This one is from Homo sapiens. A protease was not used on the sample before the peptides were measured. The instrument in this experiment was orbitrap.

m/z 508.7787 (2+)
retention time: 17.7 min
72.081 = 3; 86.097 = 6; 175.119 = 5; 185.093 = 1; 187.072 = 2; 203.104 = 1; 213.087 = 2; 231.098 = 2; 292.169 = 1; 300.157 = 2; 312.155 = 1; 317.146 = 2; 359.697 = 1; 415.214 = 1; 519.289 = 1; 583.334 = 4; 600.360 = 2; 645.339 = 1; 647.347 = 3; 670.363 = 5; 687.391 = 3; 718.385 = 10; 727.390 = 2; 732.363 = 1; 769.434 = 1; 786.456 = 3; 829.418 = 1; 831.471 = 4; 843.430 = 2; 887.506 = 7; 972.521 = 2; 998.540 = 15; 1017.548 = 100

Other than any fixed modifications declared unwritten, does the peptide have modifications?
None.

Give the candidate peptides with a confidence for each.
ETVSPTRAR (99%)

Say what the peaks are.
72.081: imm(V), 175.119: y1, 203.104: a2, 213.087: b2-H2O, 231.098: b2, 292.169: y5-NH3++, 312.155: b3-H2O, 583.334: y5-NH3, 600.360: y5, 670.363: y6-NH3, 687.391: y6, 769.434: y7-NH3, 786.456: y7, 887.506: y8
Further peaks fit a co-eluting peptide: DAIAQESKR (2+, m/z 509.27): 187.072: b2, 300.157: b3, 519.289: y4, 647.347: y5, 718.385: y6, 831.471: y7